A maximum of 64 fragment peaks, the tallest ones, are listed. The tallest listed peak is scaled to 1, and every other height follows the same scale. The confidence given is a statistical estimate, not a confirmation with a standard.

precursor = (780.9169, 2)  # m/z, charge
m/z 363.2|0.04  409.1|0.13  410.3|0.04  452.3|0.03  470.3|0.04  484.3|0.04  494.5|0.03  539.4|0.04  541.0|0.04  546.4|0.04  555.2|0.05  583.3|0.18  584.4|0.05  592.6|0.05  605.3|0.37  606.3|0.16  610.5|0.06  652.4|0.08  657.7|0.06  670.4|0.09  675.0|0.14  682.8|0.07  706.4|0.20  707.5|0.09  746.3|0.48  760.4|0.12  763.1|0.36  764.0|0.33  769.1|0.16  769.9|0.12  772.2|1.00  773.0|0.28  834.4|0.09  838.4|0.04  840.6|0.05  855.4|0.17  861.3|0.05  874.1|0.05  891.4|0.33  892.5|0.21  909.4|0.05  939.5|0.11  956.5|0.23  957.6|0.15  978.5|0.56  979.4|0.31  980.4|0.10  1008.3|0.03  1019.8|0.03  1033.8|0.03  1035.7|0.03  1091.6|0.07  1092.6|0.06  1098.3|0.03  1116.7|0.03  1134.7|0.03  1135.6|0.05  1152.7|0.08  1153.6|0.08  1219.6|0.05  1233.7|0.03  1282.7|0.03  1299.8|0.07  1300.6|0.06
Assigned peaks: 409.1 y3; 410.3 y3 iso1; 452.3 b4-H2O; 470.3 b4; 546.4 y10++; 583.3 b5; 584.4 b5 iso1; 605.3 y5; 606.3 y5 iso1; 610.5 y11++; 652.4 b6-H2O; 670.4 b6; 675.0 y12++; 706.4 y6; 707.5 y6 iso1; 772.2 prec-H2O++; 834.4 y7; 838.4 b8-NH3; 855.4 b8; 891.4 y8; 892.5 y8 iso1; 939.5 b9-NH3; 956.5 b9; 957.6 b9 iso1; 978.5 y9; 979.4 y9 iso1; 1035.7 b10-H2O; 1091.6 y10; 1134.7 b11-H2O; 1135.6 b11-NH3; 1152.7 b11; 1219.6 y11; 1282.7 b12-NH3; 1299.8 b12; 1300.6 b12 iso1
Rank 1: VLEQLSGQTPVFS(+27.99)K
Certainty: very likely, 90%
Mods: formylation on S13; Molecular formula: C70H113N17O23; Calculated mass: 1559.8195 Da; Matched intensity: 65%; Bonds covered: 10 of 13; Measured neutral mass: 1559.819 Da; Residues the ladder does not order: V1-L2, P10-V11, S13-K14

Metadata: The material is from Arabidopsis thaliana. The proteins had been digested by trypsin. Instrument = LTQ Orbitrap Velos. Fragment tolerance: 0.5 m/z.